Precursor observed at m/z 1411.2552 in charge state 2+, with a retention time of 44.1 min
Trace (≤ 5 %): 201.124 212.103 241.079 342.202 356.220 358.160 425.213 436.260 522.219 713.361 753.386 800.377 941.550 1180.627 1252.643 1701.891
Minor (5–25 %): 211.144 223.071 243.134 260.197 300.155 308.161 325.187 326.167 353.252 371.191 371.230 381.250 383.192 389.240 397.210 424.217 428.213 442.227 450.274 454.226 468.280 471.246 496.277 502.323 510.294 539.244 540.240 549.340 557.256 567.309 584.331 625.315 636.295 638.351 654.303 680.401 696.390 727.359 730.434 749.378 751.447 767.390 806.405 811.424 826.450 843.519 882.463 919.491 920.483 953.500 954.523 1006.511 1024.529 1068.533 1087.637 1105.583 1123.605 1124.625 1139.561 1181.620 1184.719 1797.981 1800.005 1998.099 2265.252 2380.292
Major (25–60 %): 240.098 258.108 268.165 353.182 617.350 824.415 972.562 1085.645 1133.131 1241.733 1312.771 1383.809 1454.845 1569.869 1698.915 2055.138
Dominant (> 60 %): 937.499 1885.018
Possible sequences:
1. EQIADPLGISVEDAAAGVIELLDLELK: very high
Modifications: none
Theoretical neutral mass: 2820.5008 Da
Cleavages seen: 24 of 26
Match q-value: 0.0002
Neutral mass: 2820.496 Da
Residues whose order the peaks leave open: E1-Q2, L26-K27
Fragment assignments: 201.12 is int(IS), 211.14 is int(PL), 240.10 is b2-H2O, 241.08 is b2-NH3, 243.13 is int(IE), 258.11 is b2, 260.20 is y2, 268.17 is int(PLG), 300.16 is int(IAD), 342.20 is int(VIE), 353.18 is b3-H2O, 356.22 is int(IEL), 358.16 is int(DLE), 371.19 is b3, 371.23 is y3-H2O, 381.25 is int(PLGI), 383.19 is int(DPLG), 389.24 is y3, 397.21 is int(IADP), 424.22 is b4-H2O, 428.21 is int(QIAD), 442.23 is b4, 468.28 is int(PLGIS), 471.25 is int(ELLD), 502.32 is y4, 539.24 is b5-H2O, 557.26 is b5, 617.35 is y5, 636.30 is b6-H2O, 654.30 is b6, 730.43 is y6, 749.38 is b7-H2O, 767.39 is b7, 806.41 is b8-H2O, 824.42 is b8, 843.52 is y7, 919.49 is b9-H2O, 937.50 is b9, 972.56 is y8, 1006.51 is b10-H2O, 1024.53 is b10, 1085.65 is y9, 1105.58 is b11-H2O, 1123.61 is b11, 1124.63 is y22-NH3^2, 1133.13 is y22^2, 1184.72 is y10, 1241.73 is y11, 1252.64 is b12, 1312.77 is y12, 1383.81 is y13, 1454.85 is y14, 1569.87 is y15, 1698.92 is y16, 1797.98 is y17, 1885.02 is y18, 1998.10 is y19, 2265.25 is y22, 2380.29 is y23

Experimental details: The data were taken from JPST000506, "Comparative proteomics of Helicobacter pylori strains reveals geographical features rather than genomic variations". The sample: organism: Helicobacter pylori. Proteins were proteolysed with trypsin.